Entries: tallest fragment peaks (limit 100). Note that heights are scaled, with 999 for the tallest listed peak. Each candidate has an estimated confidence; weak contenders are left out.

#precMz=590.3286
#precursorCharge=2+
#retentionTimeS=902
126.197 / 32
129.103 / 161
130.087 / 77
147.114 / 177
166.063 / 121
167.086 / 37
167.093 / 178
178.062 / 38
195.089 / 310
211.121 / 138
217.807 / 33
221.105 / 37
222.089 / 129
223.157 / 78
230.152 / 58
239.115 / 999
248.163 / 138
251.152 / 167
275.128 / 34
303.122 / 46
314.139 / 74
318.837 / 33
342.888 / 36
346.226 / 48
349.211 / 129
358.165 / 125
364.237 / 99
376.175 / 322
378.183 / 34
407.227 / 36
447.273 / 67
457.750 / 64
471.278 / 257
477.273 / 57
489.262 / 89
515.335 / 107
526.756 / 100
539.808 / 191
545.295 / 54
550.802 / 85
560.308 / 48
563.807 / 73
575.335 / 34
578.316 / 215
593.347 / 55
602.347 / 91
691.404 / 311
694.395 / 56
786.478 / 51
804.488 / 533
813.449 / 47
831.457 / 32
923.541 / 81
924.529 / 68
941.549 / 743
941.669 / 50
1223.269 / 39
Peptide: THHLITQTTK (99%)
Calculated mass: 1178.6408 Da | Explained intensity: 75% | Cleavages seen: 9 of 9 | From protein: Conserved oligomeric Golgi complex subunit 6 (LOC113493469, A0A7E5VG51) | Species: Trichoplusia ni | Observed mass: 1178.643 Da
Ions assigned: {"147.114": "y1", "248.163": "y2", "349.211": "y3", "477.273": "y4", "578.316": "y5", "691.404": "y6", "804.488": "y7", "941.549": "y8", "471.278": "y8^2", "539.808": "y9^2", "239.115": "b2", "376.175": "b3", "489.262": "b4", "602.347": "b5", "831.457": "b7", "129.103": "y1-18", "130.087": "y1-17", "230.152": "y2-18", "560.308": "y5-18", "786.478": "y7-18", "923.541": "y8-18", "924.529": "y8-17", "221.105": "b2-18", "358.165": "b3-18", "813.449": "b7-18", "407.227": "b7-18^2", "457.750": "b8-18^2", "211.121": "a2", "223.157": "int HL-28", "251.152": "int HL", "275.128": "int HH", "364.237": "int HLI"}

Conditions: Derived from Trichoplusia ni. The sample: strain: High Five cells; material: purified recombinant human UBR4/KCMF1/CALM1 complex with copurified insect proteins; extract: HisTrap affinity and size-exclusion purification. Peptides were generated by digestion with trypsin. Instrument = Orbitrap Exploris 480; fragmentation = HCD.